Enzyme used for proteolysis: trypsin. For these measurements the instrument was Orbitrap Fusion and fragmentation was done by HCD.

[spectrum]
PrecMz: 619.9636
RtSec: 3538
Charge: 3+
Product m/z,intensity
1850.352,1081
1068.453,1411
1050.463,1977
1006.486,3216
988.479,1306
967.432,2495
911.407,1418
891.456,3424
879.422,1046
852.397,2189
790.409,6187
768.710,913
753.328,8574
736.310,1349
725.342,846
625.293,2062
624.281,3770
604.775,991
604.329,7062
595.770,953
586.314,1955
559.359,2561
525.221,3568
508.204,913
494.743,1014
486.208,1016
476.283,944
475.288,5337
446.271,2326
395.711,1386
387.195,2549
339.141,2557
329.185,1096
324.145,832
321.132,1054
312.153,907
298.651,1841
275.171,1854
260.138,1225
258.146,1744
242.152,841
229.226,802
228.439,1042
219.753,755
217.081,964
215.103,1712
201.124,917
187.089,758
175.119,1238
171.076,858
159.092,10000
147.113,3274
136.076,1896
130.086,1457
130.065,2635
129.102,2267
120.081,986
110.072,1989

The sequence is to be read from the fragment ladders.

The precursor is at m/z 619.9636, its charge is 3+, and its neutral mass is 1856.869 Da.

y ions, from the C-terminus, starting at water plus a proton (19.018):
y1 147.113: +128.095 = K
y2 275.171: +128.058 = Q
y4 475.288: +200.117 = a gap that fits L/I + S, or T + V (order open)
y5 604.329: +129.041 = E
y6 790.409: +186.080 = W
y7 891.456: +101.047 = T
y8 1006.486: +115.030 = D
Remainder from the last y ion to MH+: 851.39 = a gap (residues unknown)

b ladder, starting at 1.007 for a proton, read from the N-terminus:
b 339.141: +338.134 = a gap (residues unknown)
b 525.221: +186.080 = W
b 624.281: +99.060 = V
b 753.328: +129.047 = E
b 852.397: +99.069 = V
b 967.432: +115.035 = D

That gives <338.134>WVEVDTWE<200.117>QK; these steps do not settle the rest.

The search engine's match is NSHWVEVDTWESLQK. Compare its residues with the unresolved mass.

NSH weighs 338.134, for the gap of 338.134.
SL weighs 200.116, for the gap of 200.117.
The whole peptide comes to 1856.869 Da, against 1856.869 measured.

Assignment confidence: confident
Annotation:
- y1, 147.113
- y2, 275.171
- y4, 475.288
- y5, 604.329
- y6, 790.409
- y6^2, 395.711
- y7, 891.456
- y8, 1006.486
- b3, 339.141
- b4, 525.221
- b5, 624.281
- b6, 753.328
- b7, 852.397
- b8, 967.432
- y1-H2O, 129.102
- y1-NH3, 130.086
- y2-NH3, 258.146
- y5-H2O, 586.314
- y6-NH3^2, 387.195
- y8-H2O, 988.479
- y8-H2O^2, 494.743
- b3-H2O, 321.132
- b6-NH3, 736.310
- b9-H2O, 1050.463
- SL internal, 201.124
- VD internal, 215.103
- DT internal, 217.081
- LQ internal, 242.152
- HW internal, 324.145
- Imm-H, 110.072
- Imm-W, 159.092